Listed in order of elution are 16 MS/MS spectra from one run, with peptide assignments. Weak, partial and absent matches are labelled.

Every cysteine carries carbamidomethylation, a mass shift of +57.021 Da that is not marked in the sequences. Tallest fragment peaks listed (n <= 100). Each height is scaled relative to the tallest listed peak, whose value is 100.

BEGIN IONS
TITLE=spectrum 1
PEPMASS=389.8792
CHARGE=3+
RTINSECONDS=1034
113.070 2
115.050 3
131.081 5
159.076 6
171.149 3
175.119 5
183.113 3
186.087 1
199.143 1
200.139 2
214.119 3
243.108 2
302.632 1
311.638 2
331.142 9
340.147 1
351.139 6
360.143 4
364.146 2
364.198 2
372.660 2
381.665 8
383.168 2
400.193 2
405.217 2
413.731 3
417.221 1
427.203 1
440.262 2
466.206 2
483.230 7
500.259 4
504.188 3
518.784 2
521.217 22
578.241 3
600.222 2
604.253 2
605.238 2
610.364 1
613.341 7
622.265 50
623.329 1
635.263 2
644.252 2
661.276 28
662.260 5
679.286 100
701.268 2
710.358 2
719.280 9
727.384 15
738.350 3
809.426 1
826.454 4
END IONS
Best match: no reliable match
Precursor neutral mass: 1166.616 Da

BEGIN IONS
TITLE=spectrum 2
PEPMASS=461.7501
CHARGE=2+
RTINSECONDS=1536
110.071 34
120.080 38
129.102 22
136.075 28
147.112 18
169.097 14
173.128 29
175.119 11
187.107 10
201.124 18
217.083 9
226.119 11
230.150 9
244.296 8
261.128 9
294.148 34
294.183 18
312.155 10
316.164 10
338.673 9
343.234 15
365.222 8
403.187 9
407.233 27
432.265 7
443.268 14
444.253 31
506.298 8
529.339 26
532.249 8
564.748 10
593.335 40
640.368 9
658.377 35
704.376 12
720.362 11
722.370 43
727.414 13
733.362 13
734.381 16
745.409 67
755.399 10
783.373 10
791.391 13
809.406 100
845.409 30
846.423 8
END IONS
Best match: LSESVLM[Oxidation]K
Confidence: high, 99%
Molecular formula: C39H71N9O14S
Precursor neutral mass: 921.486 Da
Peak annotations:
- y1-H2O, 129.102
- y1, 147.112
- a2, 173.128
- b2, 201.124
- y2-CH4SO, 230.150
- y2, 294.148
- b3-H2O, 312.155
- y3-CH4SO, 343.234
- y3, 407.233
- y4, 506.298
- y5, 593.335
- y6-CH4SO, 658.377
- y6-H2O, 704.376
- y6, 722.370
- y7-CH4SO, 745.409
- y7-H2O, 791.391
- y7, 809.406

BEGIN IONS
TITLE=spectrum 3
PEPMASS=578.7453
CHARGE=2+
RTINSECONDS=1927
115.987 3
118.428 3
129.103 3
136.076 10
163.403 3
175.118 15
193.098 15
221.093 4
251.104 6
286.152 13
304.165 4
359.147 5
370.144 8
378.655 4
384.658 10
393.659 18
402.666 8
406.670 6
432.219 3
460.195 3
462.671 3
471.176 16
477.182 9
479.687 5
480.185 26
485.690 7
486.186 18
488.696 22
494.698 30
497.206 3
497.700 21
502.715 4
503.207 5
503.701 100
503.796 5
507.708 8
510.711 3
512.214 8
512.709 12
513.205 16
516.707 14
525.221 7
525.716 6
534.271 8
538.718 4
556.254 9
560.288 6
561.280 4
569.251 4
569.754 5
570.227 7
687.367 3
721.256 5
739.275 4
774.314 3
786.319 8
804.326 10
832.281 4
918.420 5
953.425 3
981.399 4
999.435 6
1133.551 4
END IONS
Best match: no confident match
Precursor neutral mass: 1155.476 Da

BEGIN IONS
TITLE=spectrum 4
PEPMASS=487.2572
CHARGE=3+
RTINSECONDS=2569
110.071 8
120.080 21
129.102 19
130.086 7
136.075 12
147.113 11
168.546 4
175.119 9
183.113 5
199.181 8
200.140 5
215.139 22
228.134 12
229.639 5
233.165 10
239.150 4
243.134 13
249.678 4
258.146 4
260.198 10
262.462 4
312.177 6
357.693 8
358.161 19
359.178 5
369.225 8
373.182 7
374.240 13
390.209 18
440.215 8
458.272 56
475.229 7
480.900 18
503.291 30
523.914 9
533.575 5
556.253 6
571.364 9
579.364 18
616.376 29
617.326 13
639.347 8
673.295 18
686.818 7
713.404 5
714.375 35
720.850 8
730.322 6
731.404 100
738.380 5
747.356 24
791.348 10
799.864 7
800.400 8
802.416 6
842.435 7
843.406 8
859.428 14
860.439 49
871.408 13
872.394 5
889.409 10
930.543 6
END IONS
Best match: unidentified
Precursor neutral mass: 1458.750 Da

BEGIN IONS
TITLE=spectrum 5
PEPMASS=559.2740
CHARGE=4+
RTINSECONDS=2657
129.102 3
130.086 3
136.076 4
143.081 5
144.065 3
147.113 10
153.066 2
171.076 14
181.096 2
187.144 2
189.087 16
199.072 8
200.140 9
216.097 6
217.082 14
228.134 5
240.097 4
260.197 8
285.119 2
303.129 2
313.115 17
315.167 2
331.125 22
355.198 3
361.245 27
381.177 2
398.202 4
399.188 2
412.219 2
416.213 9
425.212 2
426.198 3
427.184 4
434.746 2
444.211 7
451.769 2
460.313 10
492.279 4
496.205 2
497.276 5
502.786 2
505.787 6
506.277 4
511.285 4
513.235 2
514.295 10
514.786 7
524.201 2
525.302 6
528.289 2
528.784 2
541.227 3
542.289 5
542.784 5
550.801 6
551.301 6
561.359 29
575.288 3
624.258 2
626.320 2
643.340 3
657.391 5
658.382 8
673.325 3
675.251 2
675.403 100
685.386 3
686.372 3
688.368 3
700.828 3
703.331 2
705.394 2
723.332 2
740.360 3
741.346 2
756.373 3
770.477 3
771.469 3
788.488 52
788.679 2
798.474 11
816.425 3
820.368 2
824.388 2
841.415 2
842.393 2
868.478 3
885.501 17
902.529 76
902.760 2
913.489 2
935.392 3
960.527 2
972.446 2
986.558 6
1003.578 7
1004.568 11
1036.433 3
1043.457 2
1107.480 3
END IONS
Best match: no confident match
Precursor neutral mass: 2233.067 Da

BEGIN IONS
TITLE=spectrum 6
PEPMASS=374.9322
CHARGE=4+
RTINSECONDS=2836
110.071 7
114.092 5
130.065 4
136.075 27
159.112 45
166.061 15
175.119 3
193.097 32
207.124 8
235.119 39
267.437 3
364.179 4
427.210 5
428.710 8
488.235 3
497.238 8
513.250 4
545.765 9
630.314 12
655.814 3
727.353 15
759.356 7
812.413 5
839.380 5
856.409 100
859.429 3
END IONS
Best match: no peptide assigned
Precursor neutral mass: 1495.700 Da

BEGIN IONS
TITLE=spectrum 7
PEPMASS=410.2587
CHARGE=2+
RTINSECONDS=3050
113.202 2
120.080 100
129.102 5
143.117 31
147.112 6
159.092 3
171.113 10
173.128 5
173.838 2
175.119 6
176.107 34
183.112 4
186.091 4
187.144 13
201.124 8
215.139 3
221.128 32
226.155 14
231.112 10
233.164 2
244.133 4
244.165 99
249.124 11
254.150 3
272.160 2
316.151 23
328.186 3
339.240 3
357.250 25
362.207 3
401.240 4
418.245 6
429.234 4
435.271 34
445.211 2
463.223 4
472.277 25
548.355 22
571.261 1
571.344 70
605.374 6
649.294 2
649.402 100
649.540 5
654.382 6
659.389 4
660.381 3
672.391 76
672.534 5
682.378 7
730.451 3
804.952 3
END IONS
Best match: AVTIFIR
Confidence: low, 40%
Precursor neutral mass: 818.503 Da
Peak annotations:
- Imm-F, 120.080
- a2, 143.117
- b2, 171.113
- internal-VT-CO, 173.128
- y1, 175.119
- internal-VT-H2O, 183.112
- internal-TI-CO, 187.144
- internal-VT, 201.124
- internal-TI, 215.139
- a3, 244.165
- b3-H2O, 254.150
- b3, 272.160
- internal-TIF, 362.207
- y3-NH3, 418.245
- y3, 435.271
- y4, 548.355
- y5, 649.402

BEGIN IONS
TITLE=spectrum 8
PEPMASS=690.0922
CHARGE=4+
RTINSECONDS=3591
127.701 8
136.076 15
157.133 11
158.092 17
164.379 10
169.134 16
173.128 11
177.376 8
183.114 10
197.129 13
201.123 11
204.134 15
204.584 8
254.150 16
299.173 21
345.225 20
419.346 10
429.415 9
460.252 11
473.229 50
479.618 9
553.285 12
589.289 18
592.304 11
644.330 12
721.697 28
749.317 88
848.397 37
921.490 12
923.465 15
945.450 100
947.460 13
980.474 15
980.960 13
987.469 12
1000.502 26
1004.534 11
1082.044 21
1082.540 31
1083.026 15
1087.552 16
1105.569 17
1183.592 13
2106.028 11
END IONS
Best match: none found
Precursor neutral mass: 2756.340 Da
Part of the spectrum fits: NALISHLDGTTPVCEDIGR (3+), giving b3 299.173, y3 345.225, y4 460.252, y7 848.397, y8 945.450

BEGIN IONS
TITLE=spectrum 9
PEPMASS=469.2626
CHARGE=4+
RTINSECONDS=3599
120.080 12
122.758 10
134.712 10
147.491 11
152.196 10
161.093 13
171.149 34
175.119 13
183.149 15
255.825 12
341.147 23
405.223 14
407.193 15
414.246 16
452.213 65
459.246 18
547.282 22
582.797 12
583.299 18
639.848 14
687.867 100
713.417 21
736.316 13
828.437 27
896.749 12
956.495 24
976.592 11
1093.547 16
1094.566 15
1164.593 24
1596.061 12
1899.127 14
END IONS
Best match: unassigned
Precursor neutral mass: 1873.021 Da

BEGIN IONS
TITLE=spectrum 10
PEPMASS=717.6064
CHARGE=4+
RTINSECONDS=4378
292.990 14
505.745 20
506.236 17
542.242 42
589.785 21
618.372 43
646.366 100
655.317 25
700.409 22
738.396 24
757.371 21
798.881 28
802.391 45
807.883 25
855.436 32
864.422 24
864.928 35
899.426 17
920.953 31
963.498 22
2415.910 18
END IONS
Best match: KYHQFIVECHGNTLLPQFLGM[Oxidation]YR
Confidence: fairly high, 90%
Molecular formula: C131H195N35O34S2
Precursor neutral mass: 2866.396 Da
Peak annotations:
- y8-NH3++, 505.745
- y4, 542.242
- y5, 655.317
- y6-CH4SO, 738.396
- b13-H2O++, 798.881
- y6, 802.391
- b13++, 807.883
- b14++, 864.422
- b14++ isotope, 864.928
- b15++, 920.953

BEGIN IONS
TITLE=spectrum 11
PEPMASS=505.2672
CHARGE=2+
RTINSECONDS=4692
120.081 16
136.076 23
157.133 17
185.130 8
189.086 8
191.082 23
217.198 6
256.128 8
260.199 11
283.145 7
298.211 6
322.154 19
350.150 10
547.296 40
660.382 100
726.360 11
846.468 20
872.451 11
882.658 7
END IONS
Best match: YWICLVR
Confidence: medium, 70%
Precursor neutral mass: 1008.520 Da
Peak annotations:
- Imm-Y, 136.076
- a2, 322.154
- b2, 350.150
- y4, 547.296
- y5, 660.382
- y6, 846.468

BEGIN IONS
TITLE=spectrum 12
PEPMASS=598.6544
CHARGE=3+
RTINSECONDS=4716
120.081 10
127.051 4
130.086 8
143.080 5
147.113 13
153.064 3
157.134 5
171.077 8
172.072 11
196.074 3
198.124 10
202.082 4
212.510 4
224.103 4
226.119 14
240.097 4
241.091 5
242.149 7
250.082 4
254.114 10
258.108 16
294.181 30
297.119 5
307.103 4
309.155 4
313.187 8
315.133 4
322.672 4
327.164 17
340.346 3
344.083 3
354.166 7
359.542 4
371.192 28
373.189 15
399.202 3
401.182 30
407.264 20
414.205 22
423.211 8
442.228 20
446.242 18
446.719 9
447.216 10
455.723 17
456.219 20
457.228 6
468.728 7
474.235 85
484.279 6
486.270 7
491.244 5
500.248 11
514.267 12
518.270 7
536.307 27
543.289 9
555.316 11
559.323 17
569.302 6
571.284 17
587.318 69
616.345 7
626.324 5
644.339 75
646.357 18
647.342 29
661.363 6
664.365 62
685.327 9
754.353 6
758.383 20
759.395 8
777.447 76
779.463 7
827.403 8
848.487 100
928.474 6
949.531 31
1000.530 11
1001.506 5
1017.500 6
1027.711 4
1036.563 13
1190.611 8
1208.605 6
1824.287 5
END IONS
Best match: no peptide assigned
Precursor neutral mass: 1792.941 Da

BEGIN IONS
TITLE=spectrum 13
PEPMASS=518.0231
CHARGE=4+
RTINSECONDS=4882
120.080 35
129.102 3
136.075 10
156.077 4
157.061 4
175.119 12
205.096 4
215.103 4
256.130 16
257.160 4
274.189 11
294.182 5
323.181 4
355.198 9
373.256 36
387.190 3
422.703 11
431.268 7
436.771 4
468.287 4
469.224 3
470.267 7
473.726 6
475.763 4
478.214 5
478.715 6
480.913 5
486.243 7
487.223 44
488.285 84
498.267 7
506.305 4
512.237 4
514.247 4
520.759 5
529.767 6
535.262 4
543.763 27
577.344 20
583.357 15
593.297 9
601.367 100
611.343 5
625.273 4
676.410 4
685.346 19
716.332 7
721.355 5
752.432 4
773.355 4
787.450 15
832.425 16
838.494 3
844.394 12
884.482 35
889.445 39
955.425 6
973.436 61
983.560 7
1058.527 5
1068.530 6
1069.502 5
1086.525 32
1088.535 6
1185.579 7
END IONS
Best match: unknown
Precursor neutral mass: 2068.063 Da

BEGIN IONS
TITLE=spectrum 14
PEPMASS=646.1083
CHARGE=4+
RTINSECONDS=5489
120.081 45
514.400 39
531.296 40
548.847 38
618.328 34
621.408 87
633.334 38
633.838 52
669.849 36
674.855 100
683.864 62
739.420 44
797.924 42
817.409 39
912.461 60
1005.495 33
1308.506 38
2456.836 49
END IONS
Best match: no peptide assigned
Precursor neutral mass: 2580.404 Da

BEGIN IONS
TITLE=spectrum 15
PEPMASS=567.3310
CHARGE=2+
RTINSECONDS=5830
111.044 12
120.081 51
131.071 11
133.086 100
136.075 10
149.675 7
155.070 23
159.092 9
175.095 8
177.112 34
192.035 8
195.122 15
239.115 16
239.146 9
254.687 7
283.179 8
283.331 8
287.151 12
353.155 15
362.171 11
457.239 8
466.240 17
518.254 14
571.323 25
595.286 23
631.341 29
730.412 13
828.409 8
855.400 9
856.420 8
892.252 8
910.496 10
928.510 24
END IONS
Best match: none found
Precursor neutral mass: 1132.647 Da

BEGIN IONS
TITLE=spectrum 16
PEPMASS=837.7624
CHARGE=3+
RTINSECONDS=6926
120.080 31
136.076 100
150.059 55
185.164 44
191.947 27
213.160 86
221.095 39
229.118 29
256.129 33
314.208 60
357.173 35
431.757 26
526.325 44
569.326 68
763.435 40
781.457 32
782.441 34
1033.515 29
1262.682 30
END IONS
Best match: unidentified
Precursor neutral mass: 2510.265 Da

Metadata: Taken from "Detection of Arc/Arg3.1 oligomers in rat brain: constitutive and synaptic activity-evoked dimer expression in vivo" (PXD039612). The sample under study is from Rattus norvegicus. Peptides were generated by digestion with trypsin. Mass spectrometer Orbitrap Exploris 480, fragmentation HCD.